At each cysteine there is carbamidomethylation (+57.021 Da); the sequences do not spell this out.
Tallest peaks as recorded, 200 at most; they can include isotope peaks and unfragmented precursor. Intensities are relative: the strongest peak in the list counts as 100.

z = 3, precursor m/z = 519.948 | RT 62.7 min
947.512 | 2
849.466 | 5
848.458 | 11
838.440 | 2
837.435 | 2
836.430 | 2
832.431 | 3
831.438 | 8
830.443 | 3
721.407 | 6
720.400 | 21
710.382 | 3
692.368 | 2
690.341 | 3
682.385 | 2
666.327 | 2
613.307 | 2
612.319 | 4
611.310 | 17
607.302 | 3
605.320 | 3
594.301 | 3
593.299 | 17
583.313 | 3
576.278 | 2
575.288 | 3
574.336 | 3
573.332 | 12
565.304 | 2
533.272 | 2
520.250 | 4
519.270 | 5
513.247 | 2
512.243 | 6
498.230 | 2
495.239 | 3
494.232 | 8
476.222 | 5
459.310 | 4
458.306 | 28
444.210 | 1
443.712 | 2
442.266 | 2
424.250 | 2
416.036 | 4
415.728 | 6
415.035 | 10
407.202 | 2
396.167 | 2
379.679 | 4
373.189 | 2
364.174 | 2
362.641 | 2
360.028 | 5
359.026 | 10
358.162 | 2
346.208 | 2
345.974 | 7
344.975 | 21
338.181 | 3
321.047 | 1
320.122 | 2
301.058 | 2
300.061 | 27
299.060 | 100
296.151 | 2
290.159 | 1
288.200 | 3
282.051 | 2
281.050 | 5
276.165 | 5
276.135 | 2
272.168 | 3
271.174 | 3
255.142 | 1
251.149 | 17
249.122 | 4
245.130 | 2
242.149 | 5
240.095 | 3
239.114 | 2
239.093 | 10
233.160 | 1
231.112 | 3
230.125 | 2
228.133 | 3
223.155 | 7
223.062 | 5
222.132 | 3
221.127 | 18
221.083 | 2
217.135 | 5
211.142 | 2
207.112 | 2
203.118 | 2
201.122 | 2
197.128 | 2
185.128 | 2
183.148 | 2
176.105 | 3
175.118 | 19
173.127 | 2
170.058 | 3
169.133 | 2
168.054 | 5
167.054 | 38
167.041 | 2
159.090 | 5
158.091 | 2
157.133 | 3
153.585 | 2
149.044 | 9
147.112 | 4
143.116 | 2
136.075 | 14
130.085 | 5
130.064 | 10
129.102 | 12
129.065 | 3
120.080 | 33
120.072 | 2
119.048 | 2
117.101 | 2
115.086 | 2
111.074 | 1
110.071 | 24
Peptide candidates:
- HLSSSVVQFDGLIR (0.99)
Formula: C69H112N20O21 | Calculated mass: 1556.8311 Da | Explained intensity: 38% | Cleavages seen: 10 of 13 | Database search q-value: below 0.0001 | Source protein: KilA-N, DNA-binding domain protein (NITMOv2_1501, A0A0K2GBH4) | Position in protein: 5-18 | Measured neutral mass: 1556.822 Da
Assignments:
110.071 → immonium H
111.074 → immonium H+i
120.080 → immonium F
158.091 → y1-NH3
175.118 → y1
223.155 → a2
251.149 → b2
271.174 → y2-NH3
288.200 → y2
320.122 → internal FDG
338.181 → b3
407.202 → b4-H2O
415.728 → y7-H2O²⁺
458.306 → y4
459.310 → y4+i
494.232 → b5-H2O
495.239 → b5-H2O+i
512.243 → b5
513.247 → b5+i
573.332 → y5
574.336 → y5+i
583.313 → a6
593.299 → b6-H2O
594.301 → b6-H2O+i
611.310 → b6
612.319 → b6+i
682.385 → a7
692.368 → b13²⁺
710.382 → b7
720.400 → y6
721.407 → y6+i
830.443 → y7-H2O
831.438 → y7-NH3
838.440 → b8
848.458 → y7
849.466 → y7+i

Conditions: The sample was prepared from Nitrospira moscoviensis. Experimental condition: run type: fraction series; strain: M-1; genome: NZ_CP011801.1; material: cells; medium: NOB mineral salts medium with nitrite; setting: membrane bioreactor, steady state; extract: soluble protein fraction, high pH reversed-phase fractionated; fraction: high pH fraction 6. The sample was digested using trypsin. Measured on Q Exactive.